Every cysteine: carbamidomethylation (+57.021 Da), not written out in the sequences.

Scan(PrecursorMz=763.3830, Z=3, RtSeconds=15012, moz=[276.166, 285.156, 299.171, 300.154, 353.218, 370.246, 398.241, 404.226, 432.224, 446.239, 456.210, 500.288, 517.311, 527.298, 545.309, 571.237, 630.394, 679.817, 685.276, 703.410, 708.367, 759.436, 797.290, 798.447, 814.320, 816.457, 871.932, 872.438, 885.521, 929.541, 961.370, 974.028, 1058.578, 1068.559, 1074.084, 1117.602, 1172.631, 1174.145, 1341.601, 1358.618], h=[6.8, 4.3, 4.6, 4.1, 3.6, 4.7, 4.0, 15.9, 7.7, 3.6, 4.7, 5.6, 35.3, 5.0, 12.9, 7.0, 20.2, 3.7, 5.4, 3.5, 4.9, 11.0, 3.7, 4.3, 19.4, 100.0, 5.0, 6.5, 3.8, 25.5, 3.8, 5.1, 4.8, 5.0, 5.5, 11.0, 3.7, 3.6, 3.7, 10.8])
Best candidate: VGIGAFPTEQDNEIGELLQTR as its M+1 isotope, fairly confident, 90%
Chemical formula: C99H159N27O35
Monoisotopic mass: 2286.1492 Da
Observed mass: 2287.127 Da (M+1 peak)
Order taken from the database: V1-A5, P7-E9, Q10-D11, T20-R21
Peak annotations:
* 276.166 = y2
* 299.171 = internal-GIGA
* 300.154 = internal-EIG
* 370.246 = a5
* 398.241 = b5
* 404.226 = y3
* 456.210 = internal-PTEQ
* 500.288 = y4-NH3
* 517.311 = y4
* 527.298 = b6-H2O
* 545.309 = b6
* 571.237 = internal-PTEQD
* 630.394 = y5
* 685.276 = internal-PTEQDN
* 708.367 = y12++
* 759.436 = y6
* 798.447 = y7-H2O
* 816.457 = y7
* 871.932 = y15++
* 872.438 = y15++ iso1
* 929.541 = y8
* 1058.578 = y9
* 1172.631 = y10
* 1341.601 = b13-NH3
* 1358.618 = b13

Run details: The sample under study is from Homo sapiens. Sample details: material: cell lysate tryptic digest; method: 1D RP UHPLC-MS/MS, 360 min gradient. The digesting enzyme was trypsin. How were the ions fragmented? By HCD.